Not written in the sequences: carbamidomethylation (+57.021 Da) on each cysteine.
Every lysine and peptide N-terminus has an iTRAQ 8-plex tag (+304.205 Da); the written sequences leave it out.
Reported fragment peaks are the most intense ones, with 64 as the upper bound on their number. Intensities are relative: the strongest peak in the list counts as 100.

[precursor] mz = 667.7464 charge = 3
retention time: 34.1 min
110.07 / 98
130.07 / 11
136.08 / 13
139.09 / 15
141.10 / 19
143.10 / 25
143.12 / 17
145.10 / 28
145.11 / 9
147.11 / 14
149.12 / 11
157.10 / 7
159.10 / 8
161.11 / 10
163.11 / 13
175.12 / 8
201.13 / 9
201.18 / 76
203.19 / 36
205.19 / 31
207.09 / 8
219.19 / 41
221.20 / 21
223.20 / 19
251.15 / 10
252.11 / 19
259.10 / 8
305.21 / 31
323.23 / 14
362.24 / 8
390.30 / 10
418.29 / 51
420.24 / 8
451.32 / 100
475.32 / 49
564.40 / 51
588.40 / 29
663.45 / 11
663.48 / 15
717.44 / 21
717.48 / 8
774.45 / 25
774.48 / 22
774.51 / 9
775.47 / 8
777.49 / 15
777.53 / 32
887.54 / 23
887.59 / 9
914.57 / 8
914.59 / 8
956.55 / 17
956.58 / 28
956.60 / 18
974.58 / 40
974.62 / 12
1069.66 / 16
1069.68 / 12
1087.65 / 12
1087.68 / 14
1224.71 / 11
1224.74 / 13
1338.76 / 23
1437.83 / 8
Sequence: LGIEGLSLHNVLK (prob. 0.99)
PTMs: only the fixed ones
Molecular formula: C77[13C]14H157N23[15N]2O24
Precursor error: -3.5 ppm
Bond coverage: 12 of 12
Species: Felis catus
Measured neutral mass: 2000.217 Da
Order taken from the database: none
Fragment ions: y1 = 451.32, H immonium = 110.07, b1 = 418.29, y2 = 564.40, b2 = 475.32, b7 = 974.58, y4 = 777.53, whole tag = 305.21, b3 = 588.40, b7-H2O = 956.58, b6 = 887.54, b10 = 1338.76, b5 = 774.48, b4 = 717.44, internal-HN = 252.11, b8-H2O = 1069.66, y3 = 663.48, b8 = 1087.68, b9 = 1224.74, a1 = 390.30, internal-LH = 251.15, y5 = 914.57, b11 = 1437.83

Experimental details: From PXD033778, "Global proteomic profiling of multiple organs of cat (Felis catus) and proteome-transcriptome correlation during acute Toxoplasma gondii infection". This sample is of Felis catus origin. Conditions of this sample: time: 7 days post-infection. Enzyme: trypsin. Instrument of acquisition: TripleTOF 5600.